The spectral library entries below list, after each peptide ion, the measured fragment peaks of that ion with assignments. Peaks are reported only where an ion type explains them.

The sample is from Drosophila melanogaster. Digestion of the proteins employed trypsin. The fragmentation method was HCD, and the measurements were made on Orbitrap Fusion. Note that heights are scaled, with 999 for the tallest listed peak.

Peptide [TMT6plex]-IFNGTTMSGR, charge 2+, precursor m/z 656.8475
120.08 [33] [Imm-F]
157.11 [17] [y1-H2O+]
158.09 [159] [y1-NH3+]
175.12 [220] [y1+]
205.10 [19] [internal-TM-CO]
215.11 [85] [y2-NH3+]
219.08 [17] [internal-MS]
230.17 [999] [tag ion]
232.14 [56] [y2+]
233.10 [19] [internal-TM]
262.12 [29] [internal-FN]
302.15 [139] [y3-NH3+]
315.26 [404] [a1+]
319.14 [18] [internal-FNG]
319.17 [65] [y3+]
320.13 [14] [internal-TMS]
343.25 [397] [b1+]
433.19 [53] [y4-NH3+]
450.21 [63] [y4+]
462.33 [43] [a2+]
490.32 [156] [b2+]
534.23 [27] [y5-NH3+]
551.26 [64] [y5+]
576.37 [33] [a3+]
604.37 [122] [b3+]
633.39 [14] [a4+]
647.84 [96] [p-H2O++]
652.31 [39] [y6+]
661.39 [127] [b4+]
692.30 [19] [y7-NH3+]
709.33 [142] [y7+]
734.44 [70] [a5+]
744.43 [66] [b5-H2O+]
762.44 [173] [b5+]
805.36 [13] [y8-H2O+]
806.35 [67] [y8-NH3+]
823.37 [181] [y8+]
835.49 [51] [a6+]
845.47 [103] [b6-H2O+]
863.48 [229] [b6+]
952.43 [40] [y9-H2O+]
953.42 [44] [y9-NH3+]
966.53 [29] [a7+]
970.44 [527] [y9+]
976.51 [23] [b7-H2O+]
994.52 [64] [b7+]
1053.56 [14] [a8+]
1081.56 [41] [b8+]
Estimated probability: 99%

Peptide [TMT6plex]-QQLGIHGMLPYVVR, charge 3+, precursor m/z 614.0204
136.08 [14] [Imm-Y]
158.09 [23] [y1-NH3+]
167.09 [27] [internal-HG-CO]
171.15 [10] [internal-VV-CO]
175.12 [175] [y1+]
195.09 [122] [internal-HG]
199.14 [13] [internal-VV]
211.14 [12] [internal-LP]
223.16 [12] [internal-IH-CO]
230.17 [75] [tag ion]
233.13 [69] [internal-PY-CO]
251.15 [12] [internal-IH]
257.16 [40] [y2-NH3+]
261.12 [131] [internal-PY]
274.19 [26] [y2+]
302.15 [11] [internal-GML]
308.17 [14] [internal-GIH]
317.19 [17] [y5++]
326.13 [70] [internal-HGM]
330.23 [33] [a1+]
356.23 [30] [y3-NH3+]
358.23 [125] [b1+]
360.19 [129] [internal-PYV]
373.26 [33] [y3+]
374.21 [16] [internal-LPY]
399.21 [11] [internal-GMLP]
439.21 [47] [internal-IHGM]
444.77 [19] [b6-H2O++]
453.77 [251] [b6++]
458.29 [39] [a2+]
459.26 [29] [internal-PYVV]
473.28 [37] [b7-H2O++]
482.28 [463] [b7++]
486.29 [304] [b2+]
519.29 [10] [y4-NH3+]
536.29 [107] [y9++]
536.32 [47] [y4+]
547.80 [99] [b8++]
571.38 [51] [a3+]
599.37 [171] [b3+]
604.34 [78] [b9++]
616.35 [88] [y5-NH3+]
628.40 [20] [a4+]
633.37 [557] [y5+]
639.37 [18] [b4-NH3+]
656.39 [999] [b4+]
729.43 [19] [y6-NH3+]
734.40 [10] [b11++]
741.48 [285] [a5+]
746.46 [179] [y6+]
769.48 [573] [b5+]
877.50 [165] [y7+]
906.54 [14] [b6+]
917.49 [14] [y8-NH3+]
934.52 [715] [y8+]
963.56 [16] [b7+]
1071.58 [133] [y9+]
1094.60 [10] [b8+]
1241.68 [24] [y11+]
Estimated probability: 99%

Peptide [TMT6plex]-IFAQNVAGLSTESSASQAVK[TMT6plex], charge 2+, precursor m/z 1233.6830
230.17 [999] [tag ion]
243.11 [35] [internal-QN]
287.13 [32] [internal-ASQ]
300.12 [12] [internal-STE-H2O]
314.15 [13] [internal-AQN]
315.26 [382] [a1+]
318.13 [11] [internal-STE]
342.18 [40] [internal-QNV]
343.25 [574] [b1+]
347.17 [12] [internal-FAQ]
358.17 [14] [internal-ASQA]
359.25 [31] [y1-NH3+]
376.27 [765] [y1+]
413.21 [15] [internal-AQNV]
461.21 [26] [internal-FAQN]
462.33 [130] [a2+]
475.34 [316] [y2+]
490.32 [619] [b2+]
533.36 [85] [a3+]
546.38 [328] [y3+]
561.36 [446] [b3+]
657.41 [63] [y4-NH3+]
661.42 [128] [a4+]
674.44 [160] [y4+]
689.42 [519] [b4+]
761.47 [252] [y5+]
775.46 [152] [a5+]
786.44 [12] [b5-NH3+]
803.46 [768] [b5+]
832.51 [142] [y6+]
874.53 [168] [a6+]
901.53 [28] [y7-H2O+]
902.53 [476] [b6+]
919.54 [137] [y7+]
945.57 [13] [a7+]
956.54 [36] [b7-NH3+]
973.56 [300] [b7+]
988.56 [14] [y8-H2O+]
1006.57 [183] [y8+]
1013.56 [44] [b8-NH3+]
1030.59 [318] [b8+]
1115.68 [68] [a9+]
1117.60 [26] [y9-H2O+]
1126.64 [12] [b9-NH3+]
1135.61 [68] [y9+]
1143.67 [193] [b9+]
1225.17 [32] [p-NH3++]
1230.70 [56] [b10+]
1236.66 [84] [y10+]
1305.68 [38] [y11-H2O+]
1313.74 [13] [b11-H2O+]
1323.69 [206] [y11+]
1331.75 [15] [b11+]
1436.77 [36] [y12+]
1460.79 [55] [b12+]
1475.79 [13] [y13-H2O+]
1493.80 [135] [y13+]
1546.83 [21] [y14-H2O+]
1547.82 [43] [b13+]
1564.83 [128] [y14+]
1634.85 [12] [b14+]
1663.90 [37] [y15+]
1705.89 [23] [b15+]
1777.95 [47] [y16+]
1977.04 [12] [y18+]
Estimated probability: 99%

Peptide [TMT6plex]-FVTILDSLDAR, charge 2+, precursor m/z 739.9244
158.09 [62] [y1-NH3+]
173.13 [14] [internal-VT-CO]
175.12 [173] [y1+]
187.07 [11] [internal-DA]
187.14 [11] [internal-TI-CO]
201.12 [21] [internal-VT]
215.14 [13] [internal-TI]
229.12 [25] [internal-LD]
229.13 [73] [y2-NH3+]
230.17 [338] [tag ion]
246.16 [999] [y2+]
298.14 [24] [internal-LDS-H2O]
316.15 [43] [internal-LDS]
342.20 [11] [internal-ILD]
344.16 [43] [y3-NH3+]
349.24 [135] [a1+]
361.18 [29] [y3+]
377.24 [308] [b1+]
431.18 [14] [internal-DSLD]
448.31 [64] [a2+]
474.27 [12] [y4+]
476.31 [190] [b2+]
543.29 [16] [y5-H2O+]
549.36 [18] [a3+]
559.34 [54] [b3-H2O+]
561.30 [368] [y5+]
577.35 [268] [b3+]
659.30 [15] [y6-NH3+]
662.44 [42] [a4+]
672.43 [58] [b4-H2O+]
676.33 [39] [y6+]
690.44 [222] [b4+]
730.92 [17] [p-H2O++]
789.41 [51] [y7+]
803.52 [86] [b5+]
902.49 [40] [y8+]
918.55 [225] [b6+]
987.57 [30] [b7-H2O+]
1003.54 [109] [y9+]
1005.58 [70] [b7+]
1100.65 [13] [b8-H2O+]
1102.61 [96] [y10+]
1118.67 [10] [b8+]
1233.69 [107] [b9+]
Estimated probability: 99%

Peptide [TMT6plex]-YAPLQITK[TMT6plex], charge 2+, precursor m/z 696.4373
136.08 [24] [Imm-Y]
169.10 [23] [internal-AP]
183.15 [38] [internal-PL-CO]
211.14 [35] [internal-PL]
230.17 [999] [tag ion]
242.15 [29] [internal-LQ]
339.20 [141] [internal-PLQ]
365.24 [232] [a1+]
376.28 [409] [y1+]
393.23 [625] [b1+]
410.24 [37] [internal-APLQ]
436.28 [211] [a2+]
452.29 [33] [internal-PLQI]
464.27 [622] [b2+]
464.80 [15] [y6++]
477.32 [351] [y2+]
500.32 [16] [y7++]
561.32 [36] [b3+]
590.41 [227] [y3+]
646.41 [51] [a4+]
674.41 [109] [b4+]
687.43 [16] [p-H2O++]
687.93 [21] [p-NH3++]
700.46 [20] [y4-H2O+]
701.44 [60] [y4-NH3+]
718.47 [174] [y4+]
774.47 [55] [a5+]
802.47 [239] [b5+]
831.55 [84] [y5+]
887.55 [21] [a6+]
910.59 [17] [y6-H2O+]
911.58 [17] [y6-NH3+]
915.55 [102] [b6+]
928.60 [619] [y6+]
999.64 [222] [y7+]
1016.60 [41] [b7+]
Estimated probability: 99%